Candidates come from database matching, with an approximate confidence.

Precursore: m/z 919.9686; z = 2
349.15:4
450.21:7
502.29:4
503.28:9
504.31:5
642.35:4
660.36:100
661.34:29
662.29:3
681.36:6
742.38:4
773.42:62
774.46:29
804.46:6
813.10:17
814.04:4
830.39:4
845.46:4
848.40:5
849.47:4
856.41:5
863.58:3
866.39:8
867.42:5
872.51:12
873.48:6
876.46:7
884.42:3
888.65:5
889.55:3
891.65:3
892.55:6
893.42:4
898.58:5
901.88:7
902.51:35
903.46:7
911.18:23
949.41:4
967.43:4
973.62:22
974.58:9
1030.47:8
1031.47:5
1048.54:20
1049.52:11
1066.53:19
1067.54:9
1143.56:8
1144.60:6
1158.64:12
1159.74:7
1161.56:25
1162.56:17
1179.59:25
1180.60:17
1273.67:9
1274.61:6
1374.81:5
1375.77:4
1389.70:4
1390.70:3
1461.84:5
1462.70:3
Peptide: ITYSTDGQTVLPLTSDK
Confidence in the match: 90%
Modifications: none | Molecular formula: C80H131N19O30 | Calculated mass: 1837.9309 Da | Error: -4.5 ppm | Intensity explained: 74% | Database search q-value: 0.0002 | Order taken from the database: G7-Q8, P12-L13, S15-K17
Ion assignments:
* 349.15 = y3
* 450.21 = y4
* 642.35 = y6-H2O
* 660.36 = y6
* 661.34 = y6 isotope
* 681.36 = b6
* 773.42 = y7
* 774.46 = y7 isotope
* 813.10 = y15++
* 848.40 = b8-H2O
* 863.58 = y16++
* 866.39 = b8
* 867.42 = b8 isotope
* 872.51 = y8
* 873.48 = y8 isotope
* 911.18 = p-H2O++
* 949.41 = b9-H2O
* 967.43 = b9
* 973.62 = y9
* 974.58 = y9 isotope
* 1048.54 = b10-H2O
* 1066.53 = b10
* 1067.54 = b10 isotope
* 1158.64 = y11
* 1159.74 = y11 isotope
* 1161.56 = b11-H2O
* 1179.59 = b11
* 1180.60 = b11 isotope
* 1273.67 = y12
* 1274.61 = y12 isotope
* 1374.81 = y13
* 1375.77 = y13 isotope
* 1389.70 = b13
* 1390.70 = b13 isotope
* 1461.84 = y14
* 1462.70 = y14 isotope

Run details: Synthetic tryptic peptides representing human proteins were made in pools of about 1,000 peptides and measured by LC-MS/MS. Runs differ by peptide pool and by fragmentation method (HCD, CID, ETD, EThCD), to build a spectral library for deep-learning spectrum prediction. Recorded for this sample: run type: standard; material: synthetic tryptic peptide pool. Tandem mass spectra were obtained on Orbitrap Fusion ETD by means of CID fragmentation. Fragment masses are of low resolution, good to about 0.5 m/z. Source: synthetic peptides.